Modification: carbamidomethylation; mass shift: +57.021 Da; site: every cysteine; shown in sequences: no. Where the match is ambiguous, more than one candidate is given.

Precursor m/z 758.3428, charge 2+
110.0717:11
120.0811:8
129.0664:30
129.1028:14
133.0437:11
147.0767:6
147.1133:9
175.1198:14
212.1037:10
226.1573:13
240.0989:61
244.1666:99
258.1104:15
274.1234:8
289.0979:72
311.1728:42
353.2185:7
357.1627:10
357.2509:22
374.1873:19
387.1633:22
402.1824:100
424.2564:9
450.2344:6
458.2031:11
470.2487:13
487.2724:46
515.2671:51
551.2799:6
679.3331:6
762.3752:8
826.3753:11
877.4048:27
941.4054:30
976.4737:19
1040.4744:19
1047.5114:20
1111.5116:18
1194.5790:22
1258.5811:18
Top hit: (+42.01)-SQFAVDM(+15.99)QTTSSR (leaning)
Ion assignments: 240.0989 is b2-18 | 941.4054 is y8 | 877.4048 is y8-64 | 1194.5790 is y11-64 | 1047.5114 is y10-64 | 976.4737 is y9-64 | 1040.4744 is y9 | 1258.5811 is y11 | 1111.5116 is y10 | 258.1104 is b2 | 175.1198 is y1 | 458.2031 is b4-18 | 826.3753 is y7 | 120.0811 is Imm-F | 762.3752 is y7-64 | 551.2799 is y5 | 450.2344 is y4

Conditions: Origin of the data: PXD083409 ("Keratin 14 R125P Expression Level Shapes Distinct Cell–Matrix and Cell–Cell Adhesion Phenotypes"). This sample is of Homo sapiens origin. Experimental condition: material: integrin adhesion complexes from keratinocytes; time: 72 h culture; extract: DTBP-crosslinked integrin adhesion complex isolation, in-gel trypsin digestion. Proteolysis: trypsin. Instrument used: Q Exactive HF.